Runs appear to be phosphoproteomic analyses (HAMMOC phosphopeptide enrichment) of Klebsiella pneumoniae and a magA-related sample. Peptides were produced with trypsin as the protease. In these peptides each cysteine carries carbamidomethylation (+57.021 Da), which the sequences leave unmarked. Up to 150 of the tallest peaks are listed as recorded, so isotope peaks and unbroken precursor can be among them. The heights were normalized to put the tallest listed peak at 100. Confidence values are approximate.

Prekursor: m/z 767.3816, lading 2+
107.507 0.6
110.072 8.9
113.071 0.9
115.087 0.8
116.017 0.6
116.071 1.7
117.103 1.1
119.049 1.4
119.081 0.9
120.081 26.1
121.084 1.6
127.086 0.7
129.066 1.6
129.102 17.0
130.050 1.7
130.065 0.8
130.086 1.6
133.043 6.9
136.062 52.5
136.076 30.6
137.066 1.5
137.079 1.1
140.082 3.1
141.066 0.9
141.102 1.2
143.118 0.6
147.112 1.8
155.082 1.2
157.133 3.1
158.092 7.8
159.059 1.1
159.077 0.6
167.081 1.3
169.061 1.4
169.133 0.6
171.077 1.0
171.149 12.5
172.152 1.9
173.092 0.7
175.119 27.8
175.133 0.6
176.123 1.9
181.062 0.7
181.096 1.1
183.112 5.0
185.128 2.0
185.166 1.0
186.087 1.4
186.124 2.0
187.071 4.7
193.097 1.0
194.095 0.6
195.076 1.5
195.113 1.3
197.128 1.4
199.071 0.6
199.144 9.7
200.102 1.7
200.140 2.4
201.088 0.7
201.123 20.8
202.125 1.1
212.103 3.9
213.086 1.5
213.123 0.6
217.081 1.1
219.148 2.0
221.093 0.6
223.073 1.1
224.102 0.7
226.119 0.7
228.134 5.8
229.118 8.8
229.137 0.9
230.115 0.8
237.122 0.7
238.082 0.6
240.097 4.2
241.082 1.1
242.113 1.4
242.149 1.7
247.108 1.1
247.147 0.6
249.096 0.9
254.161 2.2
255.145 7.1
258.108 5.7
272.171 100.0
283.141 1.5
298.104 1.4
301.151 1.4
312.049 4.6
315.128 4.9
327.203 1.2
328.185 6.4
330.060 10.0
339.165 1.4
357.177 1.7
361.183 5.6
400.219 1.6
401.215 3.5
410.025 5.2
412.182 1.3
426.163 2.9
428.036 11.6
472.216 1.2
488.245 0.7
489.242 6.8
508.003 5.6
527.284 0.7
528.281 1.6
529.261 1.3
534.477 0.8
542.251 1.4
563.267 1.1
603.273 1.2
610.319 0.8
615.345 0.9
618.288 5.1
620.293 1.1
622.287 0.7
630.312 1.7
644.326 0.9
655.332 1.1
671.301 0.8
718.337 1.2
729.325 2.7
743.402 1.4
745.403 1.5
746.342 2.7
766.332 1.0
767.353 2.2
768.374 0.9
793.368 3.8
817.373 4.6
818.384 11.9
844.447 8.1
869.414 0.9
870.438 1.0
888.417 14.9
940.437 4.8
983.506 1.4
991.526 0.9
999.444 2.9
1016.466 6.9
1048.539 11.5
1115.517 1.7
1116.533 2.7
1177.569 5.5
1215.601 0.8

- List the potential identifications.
  #1 DLQEGFTQTLEPR: firm

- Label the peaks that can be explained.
  120.08 (Imm-F); 121.08 (Imm-F 13C); 158.09 (y1-NH3); 175.12 (y1); 176.12 (y1 13C); 201.12 (a2); 202.13 (a2 13C); 229.12 (b2); 254.16 (y2-H2O); 255.15 (y2-NH3); 272.17 (y2); 315.13 (QEG internal); 339.17 (b3-H2O); 357.18 (b3); 401.22 (y3); 615.35 (y5); 644.33 (y11-H2O^2); 743.40 (y6); 844.45 (y7); 991.53 (y8); 1048.54 (y9); 1116.53 (b10-NH3); 1177.57 (y10)

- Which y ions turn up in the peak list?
  y1, y2, y3, y5, y6, y7, y8, y9 and y10.

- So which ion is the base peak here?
  That's y2 at m/z 272.171, in other words the last 2 residues (PR), charge 1+.

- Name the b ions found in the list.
  b2 and b3.